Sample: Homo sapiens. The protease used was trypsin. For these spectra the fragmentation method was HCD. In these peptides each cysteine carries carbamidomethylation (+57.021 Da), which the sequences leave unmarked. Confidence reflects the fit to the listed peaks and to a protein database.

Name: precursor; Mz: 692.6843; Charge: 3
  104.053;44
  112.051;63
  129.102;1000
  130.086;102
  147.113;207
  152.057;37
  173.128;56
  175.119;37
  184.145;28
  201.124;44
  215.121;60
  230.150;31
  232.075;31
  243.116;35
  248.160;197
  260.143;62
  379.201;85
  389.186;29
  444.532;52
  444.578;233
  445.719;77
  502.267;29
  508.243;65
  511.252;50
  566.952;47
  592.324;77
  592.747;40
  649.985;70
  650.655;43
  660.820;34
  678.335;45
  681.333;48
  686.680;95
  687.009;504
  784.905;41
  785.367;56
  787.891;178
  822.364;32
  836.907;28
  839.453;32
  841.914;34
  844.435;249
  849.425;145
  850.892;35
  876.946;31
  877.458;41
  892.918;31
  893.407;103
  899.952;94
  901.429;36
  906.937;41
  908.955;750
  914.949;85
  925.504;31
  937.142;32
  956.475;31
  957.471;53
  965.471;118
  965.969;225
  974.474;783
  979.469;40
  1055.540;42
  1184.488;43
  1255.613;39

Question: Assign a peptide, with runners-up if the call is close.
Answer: KMEIYRPHKANAEEMTK (confident)

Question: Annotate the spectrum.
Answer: 104.053 immonium M, 129.102 y1-H2O, 130.086 y1-NH3, 147.113 y1, 230.150 y2-H2O, 243.116 b2-NH3, 248.160 y2, 260.143 b2, 379.201 y3, 389.186 b3, 502.267 b4, 508.243 y4, 511.252 y9 2+, 592.324 b9 2+, 649.985 y16 3+, 686.680 precursor-H2O 3+, 687.009 precursor-NH3 3+, 784.905 b13 2+, 787.891 y13 2+, 822.364 y7, 844.435 y14 2+, 849.425 b14 2+, 893.407 y8, 899.952 y15-H2O 2+, 908.955 y15 2+, 914.949 b15 2+, 965.471 b16 2+, 965.969 y16-NH3 2+, 974.474 y16 2+, 1055.540 b8, 1255.613 y11